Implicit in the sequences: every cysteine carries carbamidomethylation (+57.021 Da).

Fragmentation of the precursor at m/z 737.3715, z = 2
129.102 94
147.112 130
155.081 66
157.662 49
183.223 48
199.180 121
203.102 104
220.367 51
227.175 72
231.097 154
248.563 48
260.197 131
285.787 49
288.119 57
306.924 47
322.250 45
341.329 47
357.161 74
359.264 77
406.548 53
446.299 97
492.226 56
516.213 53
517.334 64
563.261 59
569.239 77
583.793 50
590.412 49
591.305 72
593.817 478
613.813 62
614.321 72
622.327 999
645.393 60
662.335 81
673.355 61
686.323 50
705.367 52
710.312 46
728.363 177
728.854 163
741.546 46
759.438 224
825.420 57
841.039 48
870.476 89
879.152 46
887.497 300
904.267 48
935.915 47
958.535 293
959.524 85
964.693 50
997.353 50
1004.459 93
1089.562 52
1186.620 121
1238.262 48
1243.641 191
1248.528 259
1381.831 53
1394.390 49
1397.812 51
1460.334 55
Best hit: TEGPMAQNQASVLK 0.99
Mods: none; Calculated mass: 1472.7293 Da; Mass error: -0.6 ppm; Intensity explained: 65%; Cleavages seen: 12 of 13; Observed mass: 1472.728 Da
Ion assignments: y(1)-H2O 129.102; y(1) 147.112; internal GP 155.081; a(2) 203.102; b(2) 231.097; y(2) 260.197; b(3) 288.119; internal GPMA 357.161; y(3) 359.264; y(4) 446.299; b(5) 516.213; y(5) 517.334; b(6)-H2O 569.239; y(11)(2+) 593.817; y(12)-NH3(2+) 613.813; y(12)(2+) 622.327; y(6) 645.393; precursor-H2O(2+) 728.363; precursor-NH3(2+) 728.854; y(7) 759.438; y(8)-NH3 870.476; y(8) 887.497; y(9) 958.535; y(10) 1089.562; y(11) 1186.620; y(12) 1243.641

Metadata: The sample: run type: standard. Peptide fragmentation: HCD. These are synthetic peptides, not a digest.